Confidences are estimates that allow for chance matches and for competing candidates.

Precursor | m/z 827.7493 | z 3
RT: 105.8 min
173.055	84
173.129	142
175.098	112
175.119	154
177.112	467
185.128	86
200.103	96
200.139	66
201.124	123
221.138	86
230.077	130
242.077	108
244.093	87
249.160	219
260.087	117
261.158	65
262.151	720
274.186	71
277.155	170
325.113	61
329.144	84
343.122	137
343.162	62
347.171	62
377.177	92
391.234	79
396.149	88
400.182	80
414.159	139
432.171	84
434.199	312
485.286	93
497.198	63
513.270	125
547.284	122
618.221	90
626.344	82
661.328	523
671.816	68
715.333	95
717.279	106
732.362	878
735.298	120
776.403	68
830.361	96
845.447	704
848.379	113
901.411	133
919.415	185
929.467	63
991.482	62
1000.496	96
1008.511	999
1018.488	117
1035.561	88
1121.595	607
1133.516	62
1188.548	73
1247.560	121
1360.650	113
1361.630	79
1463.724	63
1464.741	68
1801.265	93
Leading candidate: DGSTATCVLAVDNILYIANLGDSR (confident)
Modifications: none
Molecular formula: C105H173N29O38S
Monoisotopic mass: 2480.2217 Da
Mass error: +1.8 ppm
Protein: Integrin-linked kinase-associated serine/threonine phosphatase 2C (ILKAP, Q9H0C8)
Stretches of unproven order: D1-G2, T4-A5, T6-V8
Explained peaks:
175.119 → y1
262.151 → y2
377.177 → y3
434.199 → y4
547.284 → y5
661.328 → y6
732.362 → y7
845.447 → y8
1008.511 → y9
1121.595 → y10
173.055 → b2
260.087 → b3
432.171 → b5
735.298 → b8
848.379 → b9
919.415 → b10
1018.488 → b11
1133.516 → b12
1247.560 → b13
1360.650 → b14
715.333 → y7-NH3
991.482 → y9-NH3
242.077 → b3-H2O
343.122 → b4-H2O
414.159 → b5-H2O
618.221 → b7-H2O
901.411 → b10-H2O
185.128 → int(LA)
230.077 → int(DN)
249.160 → int(LY-CO)
277.155 → int(LY)
329.144 → int(VDN)
343.162 → int(DNI)
400.182 → int(AVDN)

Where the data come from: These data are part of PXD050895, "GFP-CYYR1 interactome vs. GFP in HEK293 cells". Taxon: Homo sapiens. Sample conditions: strain: HEK293; material: cell lysate; extract: GFP-Trap affinity pull-down. Digestion protease: trypsin. Acquired on Q Exactive HF-X with HCD.